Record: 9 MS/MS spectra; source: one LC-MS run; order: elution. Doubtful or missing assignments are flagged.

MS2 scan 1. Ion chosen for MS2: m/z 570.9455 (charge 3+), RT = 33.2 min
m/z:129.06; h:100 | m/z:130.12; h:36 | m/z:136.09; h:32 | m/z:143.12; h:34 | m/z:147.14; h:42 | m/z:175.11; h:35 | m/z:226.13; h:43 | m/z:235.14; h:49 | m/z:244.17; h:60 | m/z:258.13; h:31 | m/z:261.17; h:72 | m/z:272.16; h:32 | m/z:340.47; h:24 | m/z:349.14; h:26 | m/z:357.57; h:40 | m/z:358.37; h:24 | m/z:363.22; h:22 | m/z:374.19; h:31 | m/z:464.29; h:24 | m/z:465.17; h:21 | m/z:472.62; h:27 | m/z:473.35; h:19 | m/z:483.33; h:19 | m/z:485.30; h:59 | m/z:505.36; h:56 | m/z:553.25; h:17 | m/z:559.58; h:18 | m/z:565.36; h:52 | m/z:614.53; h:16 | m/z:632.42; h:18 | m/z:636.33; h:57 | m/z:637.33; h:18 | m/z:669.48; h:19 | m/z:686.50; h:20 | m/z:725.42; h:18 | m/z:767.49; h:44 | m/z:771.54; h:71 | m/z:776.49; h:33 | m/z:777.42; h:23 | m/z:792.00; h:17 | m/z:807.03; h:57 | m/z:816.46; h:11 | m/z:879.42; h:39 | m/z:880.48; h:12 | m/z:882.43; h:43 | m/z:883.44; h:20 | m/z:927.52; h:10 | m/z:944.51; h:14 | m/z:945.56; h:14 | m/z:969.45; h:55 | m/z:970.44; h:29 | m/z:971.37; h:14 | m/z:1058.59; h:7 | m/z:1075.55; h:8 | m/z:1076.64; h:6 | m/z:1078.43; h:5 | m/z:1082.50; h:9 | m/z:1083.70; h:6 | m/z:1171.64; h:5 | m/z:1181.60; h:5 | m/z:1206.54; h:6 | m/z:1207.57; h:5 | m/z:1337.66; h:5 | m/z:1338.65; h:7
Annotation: 147.14 is y1 +K, 261.17 is y2 +N, 374.19 is y3 +I, 505.36 is y4 +M, 636.33 is y5 +M, 767.49 is y6 +M, 882.43 is y7 +D, 969.45 is y8 +S, 485.30 is y8++, 1082.50 is y9 +L, 792.00 is y13++, 944.51 is b8, 472.62 is b8++, 1075.55 is b9 +M, 1206.54 is b10 +M, 1337.66 is b11 +M, 669.48 is b11++, 129.06 is y1-H2O, 226.13 is b2-NH3, 483.33 is b4-NH3, 725.42 is b6-NH3, 1058.59 is b9-NH3, 565.36 is p-H2O+++, 637.33 is y5 isotope, 883.44 is y7 isotope, 970.44 is y8 isotope, 1076.64 is b9 isotope, 1207.57 is b10 isotope
Best candidate: KNKEQ[+0.9840]LSDMMMINK 0.65; or KN[+0.9840]KEQLSDMMMINK 0.30
Organism: Homo sapiens

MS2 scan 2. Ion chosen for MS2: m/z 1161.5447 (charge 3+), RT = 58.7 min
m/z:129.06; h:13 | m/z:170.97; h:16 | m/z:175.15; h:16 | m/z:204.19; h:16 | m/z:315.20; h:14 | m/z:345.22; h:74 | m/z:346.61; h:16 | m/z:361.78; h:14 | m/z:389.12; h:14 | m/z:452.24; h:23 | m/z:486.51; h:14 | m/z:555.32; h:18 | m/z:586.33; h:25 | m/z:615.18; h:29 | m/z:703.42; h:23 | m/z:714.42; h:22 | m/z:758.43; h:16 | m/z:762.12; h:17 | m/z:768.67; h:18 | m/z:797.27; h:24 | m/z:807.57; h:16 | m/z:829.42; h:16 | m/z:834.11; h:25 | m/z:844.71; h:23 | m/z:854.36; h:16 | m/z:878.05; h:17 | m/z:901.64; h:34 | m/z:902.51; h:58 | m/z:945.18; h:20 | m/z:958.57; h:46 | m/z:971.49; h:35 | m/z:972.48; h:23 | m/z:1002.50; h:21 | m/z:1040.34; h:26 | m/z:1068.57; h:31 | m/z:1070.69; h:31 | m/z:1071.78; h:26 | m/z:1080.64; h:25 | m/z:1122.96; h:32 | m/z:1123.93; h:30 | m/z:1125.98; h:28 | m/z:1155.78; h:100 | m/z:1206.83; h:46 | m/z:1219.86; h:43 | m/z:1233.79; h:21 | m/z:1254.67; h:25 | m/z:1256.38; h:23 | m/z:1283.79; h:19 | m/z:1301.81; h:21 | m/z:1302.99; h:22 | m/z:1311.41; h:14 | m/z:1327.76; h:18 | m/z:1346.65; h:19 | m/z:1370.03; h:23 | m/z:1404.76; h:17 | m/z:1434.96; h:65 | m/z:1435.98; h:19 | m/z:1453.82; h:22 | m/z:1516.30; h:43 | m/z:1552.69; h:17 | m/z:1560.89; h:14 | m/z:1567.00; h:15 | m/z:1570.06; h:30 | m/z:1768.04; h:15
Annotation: 175.15 is y1 +R, 345.22 is y3 +GL, 703.42 is y7, 971.49 is y9 +HM, 486.51 is y9++, 1070.69 is y10 +V, 1233.79 is y11 +Y, 1346.65 is y12 +L, 1567.00 is y14 +YG, 1219.86 is y21++, 1434.96 is y25++, 1516.30 is y26++ +Y, 315.20 is b3 +DAQ, 452.24 is b4 +H, 615.18 is b5 +Y, 902.51 is b15++, 1040.34 is b17++ +IY, 1125.98 is b19++ +GL, 1206.83 is b20++ +Y, 1256.38 is b21++ +V, 1570.06 is b27++, 1560.89 is b27-H2O++, 1155.78 is p-H2O+++, 972.48 is y9 isotope, 1071.78 is y10 isotope
Best candidate: DAQHYGGWEHRDVHN[+0.9840]IYGLYVHMATADGLR 0.70; or DAQHYGGWEHR[+0.9840]DVHNIYGLYVHMATADGLR 0.05

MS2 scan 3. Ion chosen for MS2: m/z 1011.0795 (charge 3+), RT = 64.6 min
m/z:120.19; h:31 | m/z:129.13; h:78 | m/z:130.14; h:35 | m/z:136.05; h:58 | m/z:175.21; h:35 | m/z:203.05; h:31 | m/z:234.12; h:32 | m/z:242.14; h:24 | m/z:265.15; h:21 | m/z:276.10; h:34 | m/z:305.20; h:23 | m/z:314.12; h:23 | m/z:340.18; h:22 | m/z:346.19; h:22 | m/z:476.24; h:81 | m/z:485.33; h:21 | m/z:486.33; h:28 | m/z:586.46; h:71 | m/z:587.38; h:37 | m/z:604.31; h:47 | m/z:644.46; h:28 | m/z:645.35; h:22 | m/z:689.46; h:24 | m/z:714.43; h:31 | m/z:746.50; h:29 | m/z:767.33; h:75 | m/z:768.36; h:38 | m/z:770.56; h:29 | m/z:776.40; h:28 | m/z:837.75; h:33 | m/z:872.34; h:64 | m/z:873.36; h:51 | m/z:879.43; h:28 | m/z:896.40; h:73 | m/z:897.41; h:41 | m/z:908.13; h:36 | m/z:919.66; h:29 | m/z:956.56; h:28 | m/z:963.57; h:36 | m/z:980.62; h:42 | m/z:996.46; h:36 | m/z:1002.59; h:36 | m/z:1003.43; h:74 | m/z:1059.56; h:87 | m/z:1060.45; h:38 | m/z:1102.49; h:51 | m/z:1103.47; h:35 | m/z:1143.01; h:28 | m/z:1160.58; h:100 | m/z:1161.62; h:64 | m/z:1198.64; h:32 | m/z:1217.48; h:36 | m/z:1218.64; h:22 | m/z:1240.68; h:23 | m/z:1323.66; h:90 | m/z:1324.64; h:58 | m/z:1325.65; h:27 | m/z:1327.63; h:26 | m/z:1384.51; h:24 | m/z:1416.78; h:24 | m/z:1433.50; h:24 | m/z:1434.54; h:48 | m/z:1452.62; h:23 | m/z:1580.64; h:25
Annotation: 234.12 is y2 +SK, 305.20 is y3 +A, 476.24 is y5 +GN, 604.31 is y6 +Q, 767.33 is y7 +Y, 896.40 is y8 +E, 1059.56 is y9 +Y, 1160.58 is y10 +T, 1323.66 is y11 +Y, 908.13 is y15++, 956.56 is y16++ +D[-18.0106], 203.05 is b2 +SD, 340.18 is b3 +H, 1217.48 is b11, 1433.50 is b13 +SE, 1580.64 is b14 +F, 129.13 is y1-H2O, 879.43 is y8-NH3, 175.21 is a2, 120.19 is F immonium, 136.05 is Y immonium, 768.36 is y7 isotope, 897.41 is y8 isotope, 1060.45 is y9 isotope, 1161.62 is y10 isotope, 1218.64 is b11 isotope, 1324.64 is y11 isotope
Best candidate: SDHTCCVQM[+15.9949]VD[-18.0106]SEFQYTYEYQGNASK 0.20; or SDHT[-18.0106]CCVQM[+15.9949]VDSEFQYTYEYQGNASK 0.10

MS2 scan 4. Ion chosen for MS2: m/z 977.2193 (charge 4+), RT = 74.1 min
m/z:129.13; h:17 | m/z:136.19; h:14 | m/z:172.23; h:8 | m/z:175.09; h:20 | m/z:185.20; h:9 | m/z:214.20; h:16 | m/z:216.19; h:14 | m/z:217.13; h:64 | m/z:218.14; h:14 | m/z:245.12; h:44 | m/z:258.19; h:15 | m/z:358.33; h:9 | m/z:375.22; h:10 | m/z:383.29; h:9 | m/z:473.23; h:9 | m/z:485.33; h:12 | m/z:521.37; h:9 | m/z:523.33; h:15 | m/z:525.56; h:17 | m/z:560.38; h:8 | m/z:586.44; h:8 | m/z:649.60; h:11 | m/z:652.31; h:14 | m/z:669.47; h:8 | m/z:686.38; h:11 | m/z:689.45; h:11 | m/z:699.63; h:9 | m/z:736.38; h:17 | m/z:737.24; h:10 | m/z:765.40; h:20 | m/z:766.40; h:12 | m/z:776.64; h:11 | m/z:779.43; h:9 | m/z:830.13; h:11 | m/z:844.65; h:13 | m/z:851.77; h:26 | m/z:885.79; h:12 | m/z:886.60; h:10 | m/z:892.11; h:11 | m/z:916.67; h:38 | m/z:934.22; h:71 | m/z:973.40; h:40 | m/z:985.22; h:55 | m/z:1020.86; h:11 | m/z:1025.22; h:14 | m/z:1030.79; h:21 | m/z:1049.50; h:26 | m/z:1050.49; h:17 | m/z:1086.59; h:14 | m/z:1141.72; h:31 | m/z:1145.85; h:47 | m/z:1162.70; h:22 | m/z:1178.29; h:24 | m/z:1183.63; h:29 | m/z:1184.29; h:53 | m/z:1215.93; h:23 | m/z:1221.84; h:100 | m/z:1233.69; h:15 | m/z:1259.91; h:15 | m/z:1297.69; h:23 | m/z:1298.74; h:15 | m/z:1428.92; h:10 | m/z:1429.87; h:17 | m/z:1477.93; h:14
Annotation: 175.09 is y1 +R, 523.33 is y5, 652.31 is y6 +E, 765.40 is y7 +L, 383.29 is y7++, 1049.50 is y9 +HF, 1162.70 is y10 +L, 1233.69 is y11 +A, 934.22 is y18++, 1184.29 is y23++, 1030.79 is y29+++, 245.12 is b2 +ML, 358.33 is b3 +L, 473.23 is b4 +D, 560.38 is b5 +S, 689.45 is b6 +E, 1020.86 is b18++, 217.13 is a2, 766.40 is y7 isotope
Best candidate: MLLDSEQH[+15.9949]PCQLKDNVCS[-18.0106]PGGATIHALHFLESGGFR 0.15; or M[+15.9949]LLDSEQHPCQLKD[-18.0106]NVCSPGGATIHALHFLESGGFR 0.05; or MLLDSEQHP[+15.9949]CQLKDNVCS[-18.0106]PGGATIHALHFLESGGFR 0.05

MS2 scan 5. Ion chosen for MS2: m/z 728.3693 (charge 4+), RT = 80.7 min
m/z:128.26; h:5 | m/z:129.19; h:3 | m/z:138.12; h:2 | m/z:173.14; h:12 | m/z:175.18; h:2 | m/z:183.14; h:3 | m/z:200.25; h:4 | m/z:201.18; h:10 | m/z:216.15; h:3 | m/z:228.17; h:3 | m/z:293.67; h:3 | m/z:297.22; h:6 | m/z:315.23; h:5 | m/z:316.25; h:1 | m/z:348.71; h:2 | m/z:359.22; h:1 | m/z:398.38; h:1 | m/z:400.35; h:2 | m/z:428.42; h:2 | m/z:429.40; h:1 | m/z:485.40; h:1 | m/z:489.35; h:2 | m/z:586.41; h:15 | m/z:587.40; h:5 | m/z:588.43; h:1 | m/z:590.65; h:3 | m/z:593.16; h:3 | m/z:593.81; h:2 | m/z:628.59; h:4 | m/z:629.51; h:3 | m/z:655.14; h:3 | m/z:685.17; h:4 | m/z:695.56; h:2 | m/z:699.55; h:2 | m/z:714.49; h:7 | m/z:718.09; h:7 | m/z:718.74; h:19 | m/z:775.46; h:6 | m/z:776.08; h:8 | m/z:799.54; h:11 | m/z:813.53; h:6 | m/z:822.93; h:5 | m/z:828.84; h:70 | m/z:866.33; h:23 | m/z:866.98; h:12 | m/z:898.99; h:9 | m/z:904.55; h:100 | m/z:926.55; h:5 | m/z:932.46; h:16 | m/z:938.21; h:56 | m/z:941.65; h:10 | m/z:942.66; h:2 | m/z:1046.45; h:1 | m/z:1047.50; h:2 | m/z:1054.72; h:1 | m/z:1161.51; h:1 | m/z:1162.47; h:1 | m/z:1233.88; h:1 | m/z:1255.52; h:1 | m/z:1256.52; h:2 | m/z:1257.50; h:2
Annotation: 175.18 is y1 +R, 315.23 is y5++, 173.14 is b2 +AT, 926.55 is b9-H2O, 866.98 is b17-H2O++, 201.18 is y3++ or b4++
Best candidate: ATLDSVVEECVSFVGVDIN[+0.9840]ICSEVLLR 0.50; or ATLDSVVEECVSFVGVDINICSEVLLR as its M+1 isotope 0.35
Organism: Homo sapiens

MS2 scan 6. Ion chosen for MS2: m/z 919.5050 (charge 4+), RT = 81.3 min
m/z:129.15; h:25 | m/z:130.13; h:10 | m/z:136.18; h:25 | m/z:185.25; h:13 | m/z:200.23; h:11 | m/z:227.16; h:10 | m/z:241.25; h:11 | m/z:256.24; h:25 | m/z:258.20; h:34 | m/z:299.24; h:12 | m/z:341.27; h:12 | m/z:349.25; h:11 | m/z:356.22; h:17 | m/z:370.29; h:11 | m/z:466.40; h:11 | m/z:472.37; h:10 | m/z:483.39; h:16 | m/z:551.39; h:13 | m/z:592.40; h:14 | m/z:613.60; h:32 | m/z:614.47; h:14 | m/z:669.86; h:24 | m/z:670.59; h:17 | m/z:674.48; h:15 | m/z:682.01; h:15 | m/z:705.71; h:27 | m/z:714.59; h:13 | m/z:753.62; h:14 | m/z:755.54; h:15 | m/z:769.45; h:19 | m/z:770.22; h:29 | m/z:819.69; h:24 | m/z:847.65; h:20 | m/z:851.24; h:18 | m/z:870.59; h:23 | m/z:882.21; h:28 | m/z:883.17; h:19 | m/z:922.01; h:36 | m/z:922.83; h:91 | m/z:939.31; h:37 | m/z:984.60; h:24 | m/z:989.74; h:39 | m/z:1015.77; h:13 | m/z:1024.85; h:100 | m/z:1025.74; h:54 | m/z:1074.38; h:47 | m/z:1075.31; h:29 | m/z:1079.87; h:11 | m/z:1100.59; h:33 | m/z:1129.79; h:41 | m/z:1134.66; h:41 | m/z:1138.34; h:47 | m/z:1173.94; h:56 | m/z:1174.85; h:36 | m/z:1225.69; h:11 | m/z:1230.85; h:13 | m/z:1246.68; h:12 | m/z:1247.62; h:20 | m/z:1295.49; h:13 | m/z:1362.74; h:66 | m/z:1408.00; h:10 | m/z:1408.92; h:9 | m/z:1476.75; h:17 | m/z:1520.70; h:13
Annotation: -
Best candidate: no peptide assigned

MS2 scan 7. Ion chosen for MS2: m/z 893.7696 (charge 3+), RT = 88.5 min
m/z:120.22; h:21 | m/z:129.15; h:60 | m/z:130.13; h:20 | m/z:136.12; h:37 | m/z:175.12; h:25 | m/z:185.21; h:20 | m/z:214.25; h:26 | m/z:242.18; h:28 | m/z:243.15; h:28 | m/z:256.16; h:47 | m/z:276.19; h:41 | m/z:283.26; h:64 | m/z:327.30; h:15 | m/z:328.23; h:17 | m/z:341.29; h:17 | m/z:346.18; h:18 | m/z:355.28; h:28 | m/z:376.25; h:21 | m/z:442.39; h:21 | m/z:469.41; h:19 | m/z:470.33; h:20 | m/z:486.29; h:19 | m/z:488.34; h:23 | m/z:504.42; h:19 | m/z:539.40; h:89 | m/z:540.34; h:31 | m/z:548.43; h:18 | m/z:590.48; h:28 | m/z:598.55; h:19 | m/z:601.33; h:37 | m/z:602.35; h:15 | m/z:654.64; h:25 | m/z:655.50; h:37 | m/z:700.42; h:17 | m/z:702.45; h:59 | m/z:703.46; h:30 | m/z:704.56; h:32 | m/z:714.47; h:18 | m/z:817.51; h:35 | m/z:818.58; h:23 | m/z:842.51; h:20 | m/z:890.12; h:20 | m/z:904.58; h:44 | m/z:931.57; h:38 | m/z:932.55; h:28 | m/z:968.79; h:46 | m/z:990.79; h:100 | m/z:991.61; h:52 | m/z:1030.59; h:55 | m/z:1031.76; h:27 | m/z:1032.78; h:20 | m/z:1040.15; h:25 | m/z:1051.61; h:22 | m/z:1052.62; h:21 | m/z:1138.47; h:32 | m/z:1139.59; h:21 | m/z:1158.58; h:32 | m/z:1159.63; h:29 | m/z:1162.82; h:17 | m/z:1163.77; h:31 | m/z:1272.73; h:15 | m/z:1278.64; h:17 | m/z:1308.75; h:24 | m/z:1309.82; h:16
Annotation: 175.12 is y1 +R, 442.39 is y4 +PLG, 539.40 is y5 +P, 702.45 is y6 +Y, 817.51 is y7 +D, 904.58 is y8 +S, 1051.61 is y9 +F, 1138.47 is y10 +S, 990.79 is y18++, 1040.15 is y19++ +V, 256.16 is b3 +AAI, 355.28 is b4 +V, 470.33 is b5 +D, 601.33 is b6 +M, 700.42 is b7 +V, 214.25 is y2-H2O, 328.23 is y3-NH3, 327.30 is y3-H2O or a4, 120.22 is F immonium, 136.12 is Y immonium, 540.34 is y5 isotope, 602.35 is b6 isotope, 703.46 is y6 isotope, 818.58 is y7 isotope, 1139.59 is y10 isotope
Best candidate: AAIVDMVPGKPMCVESFSDYPPLGR 0.90

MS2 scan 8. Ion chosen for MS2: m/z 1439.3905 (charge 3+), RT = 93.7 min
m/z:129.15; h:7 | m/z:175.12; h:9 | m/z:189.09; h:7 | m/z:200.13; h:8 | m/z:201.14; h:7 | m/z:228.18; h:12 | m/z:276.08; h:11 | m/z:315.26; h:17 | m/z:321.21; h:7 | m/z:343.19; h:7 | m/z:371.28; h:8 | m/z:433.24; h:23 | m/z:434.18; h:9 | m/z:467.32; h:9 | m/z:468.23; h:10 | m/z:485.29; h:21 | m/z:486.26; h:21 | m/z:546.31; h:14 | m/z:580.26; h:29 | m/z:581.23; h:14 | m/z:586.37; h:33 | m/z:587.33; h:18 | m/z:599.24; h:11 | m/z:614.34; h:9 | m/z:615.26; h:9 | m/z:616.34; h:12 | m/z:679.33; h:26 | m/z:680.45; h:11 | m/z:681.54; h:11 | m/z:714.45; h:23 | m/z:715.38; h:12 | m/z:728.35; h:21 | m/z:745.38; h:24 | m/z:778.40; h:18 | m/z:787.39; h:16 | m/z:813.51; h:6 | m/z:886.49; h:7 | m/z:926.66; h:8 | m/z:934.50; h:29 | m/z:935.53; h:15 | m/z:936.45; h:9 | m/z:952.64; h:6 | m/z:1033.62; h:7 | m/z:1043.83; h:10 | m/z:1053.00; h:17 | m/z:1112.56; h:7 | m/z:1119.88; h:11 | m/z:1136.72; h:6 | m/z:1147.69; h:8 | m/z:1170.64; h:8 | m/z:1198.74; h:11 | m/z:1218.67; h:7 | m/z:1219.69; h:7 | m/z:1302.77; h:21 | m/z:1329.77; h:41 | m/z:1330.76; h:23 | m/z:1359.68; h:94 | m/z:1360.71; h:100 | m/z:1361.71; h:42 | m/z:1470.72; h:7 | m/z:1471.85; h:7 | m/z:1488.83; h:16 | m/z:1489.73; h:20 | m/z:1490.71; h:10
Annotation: 189.09 is y3++ +NDK, 433.24 is y4 +G, 580.26 is y5 +F, 679.33 is y6 +V, 778.40 is y7 +V, 934.50 is y9 +GV, 468.23 is y9++, 1033.62 is y10 +V, 1147.69 is y11 +N, 1359.68 is y13 +PD, 1488.83 is y14 +E, 1053.00 is y20++, 1360.71 is y38+++, 129.15 is y1-H2O, 1470.72 is y14-H2O, 276.08 is b3-H2O, 546.31 is b5-NH3, 886.49 is b8-H2O, 434.18 is y4 isotope, 581.23 is y5 isotope, 680.45 is y6 isotope, 935.53 is y9 isotope
Best candidate: VHGLRNVQAEEMVEFSSGLKGMSLNLEPDNVGVVVFGNDK as its M+1 isotope 0.85
Formula: C187H300N52O61S2
Organism: Homo sapiens

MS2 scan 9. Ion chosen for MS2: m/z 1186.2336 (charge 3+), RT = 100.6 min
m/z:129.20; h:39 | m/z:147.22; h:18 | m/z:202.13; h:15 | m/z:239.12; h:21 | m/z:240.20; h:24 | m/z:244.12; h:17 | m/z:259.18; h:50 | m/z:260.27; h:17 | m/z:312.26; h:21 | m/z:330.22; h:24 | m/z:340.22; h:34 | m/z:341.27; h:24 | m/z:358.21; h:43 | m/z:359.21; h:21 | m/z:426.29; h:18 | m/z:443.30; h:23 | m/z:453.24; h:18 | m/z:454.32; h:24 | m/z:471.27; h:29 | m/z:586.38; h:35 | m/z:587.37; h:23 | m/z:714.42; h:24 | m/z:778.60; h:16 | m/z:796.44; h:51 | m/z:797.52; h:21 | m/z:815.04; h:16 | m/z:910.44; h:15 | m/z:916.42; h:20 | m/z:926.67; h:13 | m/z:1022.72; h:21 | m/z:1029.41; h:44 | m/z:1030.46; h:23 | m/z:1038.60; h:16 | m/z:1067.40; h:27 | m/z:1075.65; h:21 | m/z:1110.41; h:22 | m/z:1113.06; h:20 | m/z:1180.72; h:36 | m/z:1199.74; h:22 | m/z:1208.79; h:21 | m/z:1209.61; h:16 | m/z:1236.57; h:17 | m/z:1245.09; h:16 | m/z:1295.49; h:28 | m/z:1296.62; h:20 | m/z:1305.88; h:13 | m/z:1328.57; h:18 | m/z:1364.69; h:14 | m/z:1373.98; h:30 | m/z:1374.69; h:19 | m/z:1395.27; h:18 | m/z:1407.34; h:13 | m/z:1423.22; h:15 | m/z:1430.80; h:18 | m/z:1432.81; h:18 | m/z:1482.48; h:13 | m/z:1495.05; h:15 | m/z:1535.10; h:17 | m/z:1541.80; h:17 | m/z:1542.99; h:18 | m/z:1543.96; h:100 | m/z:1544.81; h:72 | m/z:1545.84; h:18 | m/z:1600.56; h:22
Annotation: 147.22 is y1 +K, 1022.72 is y9, 1208.79 is y10 +W, 1295.49 is y11 +S, 1432.81 is y12 +H, 1236.57 is y22++, 1373.98 is y24++ +FQ, 916.42 is y24+++, 1495.05 is y26++ +EL, 1029.41 is y27+++ +P, 202.13 is b2 +SN, 259.18 is b3 +G, 358.21 is b4 +V, 471.27 is b5 +L, 129.20 is y1-H2O, 340.22 is b4-H2O, 453.24 is b5-H2O, 454.32 is b5-NH3, 1423.22 is b26-H2O++, 330.22 is a4, 443.30 is a5, 1364.69 is b13-H2O or y24-H2O++, 1209.61 is y10 isotope, 1296.62 is y11 isotope
Best candidate: SNGVLPELFQCHGTADELVLHSWAEETNSMLK as its M+1 isotope 0.40; or SNGVLPELFQ[+0.9840]CHGTADELVLHSWAEETNSMLK 0.35

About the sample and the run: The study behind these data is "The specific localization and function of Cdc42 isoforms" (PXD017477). Derived from Homo sapiens. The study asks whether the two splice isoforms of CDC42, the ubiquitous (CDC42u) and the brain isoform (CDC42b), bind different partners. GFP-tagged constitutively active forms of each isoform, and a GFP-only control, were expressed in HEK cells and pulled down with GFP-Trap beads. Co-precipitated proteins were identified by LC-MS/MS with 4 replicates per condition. Sample details: strain: HEK; material: cell lysate; extract: GFP-Trap immunoprecipitation, on-bead trypsin/LysC digest; time: 2 days after transfection. The proteins were cleaved with trypsin. The mass spectrometer used was Orbitrap Fusion, with HCD as the fragmentation method. Fragment m/z values are accurate only to about 0.5.